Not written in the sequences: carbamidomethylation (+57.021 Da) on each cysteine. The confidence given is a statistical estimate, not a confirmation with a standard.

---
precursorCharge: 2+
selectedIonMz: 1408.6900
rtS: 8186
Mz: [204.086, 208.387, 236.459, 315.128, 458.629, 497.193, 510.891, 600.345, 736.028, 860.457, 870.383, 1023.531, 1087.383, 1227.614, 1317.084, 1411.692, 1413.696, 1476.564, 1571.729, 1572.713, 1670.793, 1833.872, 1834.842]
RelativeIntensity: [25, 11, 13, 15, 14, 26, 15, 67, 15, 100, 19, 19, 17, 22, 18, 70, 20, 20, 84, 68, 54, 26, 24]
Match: LLQEGQALEYVCPSGFYPYPVQTR selected as M+1, 80% / LLQEGQ[+0.9840]ALEYVCPSGFYPYPVQTR, 5%
From protein: Complement factor B (CFB, P00751) | Taxon: Homo sapiens | Measured neutral mass: 2815.365 Da (M+1 peak)
Peak assignments (best match): {"y7": 860.457, "y13": 1571.729, "y12": 1411.692, "y5": 600.345, "y14": 1670.793, "y15": 1833.872, "y10": 1227.614, "y8": 1023.531, "int(QEG)": 315.128}

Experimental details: Source species: Homo sapiens. Experimental condition: material: lymph node metastasis tissue; clinical group: metastatic melanoma; extract: tryptic peptides, SCX fractionated; method: nano-LC C18, Q Exactive top10 DDA; fraction: SCX fraction 40 mM KCl. Protease for the digest: trypsin. The method of fragmentation was HCD.